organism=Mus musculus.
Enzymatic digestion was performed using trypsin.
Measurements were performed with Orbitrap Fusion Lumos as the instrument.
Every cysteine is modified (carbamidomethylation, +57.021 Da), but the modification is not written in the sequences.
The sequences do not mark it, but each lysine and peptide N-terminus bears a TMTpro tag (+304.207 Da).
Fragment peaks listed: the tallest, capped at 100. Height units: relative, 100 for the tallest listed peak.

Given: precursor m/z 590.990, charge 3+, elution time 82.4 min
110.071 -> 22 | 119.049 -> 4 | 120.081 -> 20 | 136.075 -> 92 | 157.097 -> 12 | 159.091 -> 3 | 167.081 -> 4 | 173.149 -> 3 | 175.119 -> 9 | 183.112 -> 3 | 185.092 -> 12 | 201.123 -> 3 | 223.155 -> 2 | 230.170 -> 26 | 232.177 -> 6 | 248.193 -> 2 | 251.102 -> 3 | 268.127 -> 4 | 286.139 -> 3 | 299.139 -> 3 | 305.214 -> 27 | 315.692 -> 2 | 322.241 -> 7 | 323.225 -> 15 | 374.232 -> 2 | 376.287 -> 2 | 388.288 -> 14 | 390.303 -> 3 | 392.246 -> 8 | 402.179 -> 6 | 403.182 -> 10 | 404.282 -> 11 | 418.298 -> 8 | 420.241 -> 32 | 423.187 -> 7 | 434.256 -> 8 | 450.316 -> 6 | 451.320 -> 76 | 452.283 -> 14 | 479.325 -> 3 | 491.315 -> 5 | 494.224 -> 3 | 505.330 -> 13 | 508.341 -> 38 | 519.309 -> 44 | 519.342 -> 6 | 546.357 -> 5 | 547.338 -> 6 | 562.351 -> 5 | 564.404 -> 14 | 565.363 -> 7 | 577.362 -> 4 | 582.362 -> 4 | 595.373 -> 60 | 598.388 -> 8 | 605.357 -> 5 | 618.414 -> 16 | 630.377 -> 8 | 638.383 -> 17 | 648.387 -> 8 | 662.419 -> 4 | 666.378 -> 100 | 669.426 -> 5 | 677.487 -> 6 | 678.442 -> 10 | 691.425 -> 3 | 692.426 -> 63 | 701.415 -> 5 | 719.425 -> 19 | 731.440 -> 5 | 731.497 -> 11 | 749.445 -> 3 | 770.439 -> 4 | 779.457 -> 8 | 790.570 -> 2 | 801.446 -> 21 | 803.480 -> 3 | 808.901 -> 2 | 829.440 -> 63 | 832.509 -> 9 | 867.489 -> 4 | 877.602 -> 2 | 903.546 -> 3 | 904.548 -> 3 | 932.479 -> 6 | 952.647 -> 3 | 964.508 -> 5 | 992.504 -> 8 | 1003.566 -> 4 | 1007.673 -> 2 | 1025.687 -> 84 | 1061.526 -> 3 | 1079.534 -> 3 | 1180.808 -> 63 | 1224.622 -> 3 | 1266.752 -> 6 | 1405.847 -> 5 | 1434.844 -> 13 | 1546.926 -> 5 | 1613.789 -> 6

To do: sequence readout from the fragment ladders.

The precursor at m/z 590.990 with charge 3+ has a neutral mass of 1769.948 Da.

Series: y; read from: C-terminus; start: water plus a proton (19.018):
y1 451.320: +432.302 = K(+304.21)
y2 508.341: +57.021 = G
y3 595.373: +87.032 = S
y4 692.426: +97.053 = P
y5 779.457: +87.031 = S
Last y ion to MH+: 991.50 = residues left unassigned

Stepping through the b ions from the N-terminus, beginning from a proton (1.007):
b1 420.241: +419.234 = D with the terminal +304.21
b2 519.309: +99.068 = V
b3 666.378: +147.069 = F
b4 829.440: +163.062 = Y
b5 992.504: +163.064 = Y
b6 1079.534: +87.030 = S

Record: peptide DVFYYSPSGK, matched; mass 1769.949 Da, calculated.

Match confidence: firm
Peak assignments: 451.32 y1, 508.34 y2, 595.37 y3, 692.43 y4, 779.46 y5, 420.24 b1, 519.31 b2, 666.38 b3, 829.44 b4, 992.50 b5, 1079.53 b6, 577.36 y3-18, 1061.53 b6-18, 392.25 a1, 491.32 a2, 638.38 a3, 801.45 a4, 964.51 a5, 157.10 internal SP-28, 167.08 internal SP-18, 185.09 internal SP, 251.10 internal YS, 120.08 Imm-F, 136.08 Imm-Y, 305.21 tag ion
Probably mixed in: EITALAPSTMK (3+, m/z 590.68): 547.34 b2, 582.36 y2, 648.39 b3, 719.43 b4, 770.44 y4, 832.51 b5, 867.49 y5, 903.55 b6